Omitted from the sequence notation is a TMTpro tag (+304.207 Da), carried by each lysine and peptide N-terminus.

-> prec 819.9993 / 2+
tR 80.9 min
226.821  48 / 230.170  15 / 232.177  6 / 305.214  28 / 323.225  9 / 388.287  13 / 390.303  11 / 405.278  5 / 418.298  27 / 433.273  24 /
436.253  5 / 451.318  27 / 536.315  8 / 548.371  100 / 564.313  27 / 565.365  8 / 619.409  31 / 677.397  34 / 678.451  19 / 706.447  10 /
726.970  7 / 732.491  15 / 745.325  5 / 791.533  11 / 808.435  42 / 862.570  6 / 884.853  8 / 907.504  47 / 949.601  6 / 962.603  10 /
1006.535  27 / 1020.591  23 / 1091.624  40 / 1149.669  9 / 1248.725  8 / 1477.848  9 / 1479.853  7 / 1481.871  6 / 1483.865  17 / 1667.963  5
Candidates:
1. QMIMVLAPK (very high, 99%)
Chemical formula: C62[13C]14H133N13[15N]4O17S2 | Precursor error: -1.1 ppm | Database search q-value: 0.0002 | Measured neutral mass: 1637.984 Da
Interpreted peaks: 451.318 -> y1 | 548.371 -> y2 | 619.409 -> y3 | 732.491 -> y4 | 962.603 -> y6 | 433.273 -> b1 | 564.313 -> b2 | 677.397 -> b3 | 808.435 -> b4 | 907.504 -> b5 | 1020.591 -> b6 | 1091.624 -> b7 | 405.278 -> a1 | 536.315 -> a2 | 305.214 -> whole tag

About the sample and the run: enzyme=trypsin. The instrument was Orbitrap Fusion Lumos.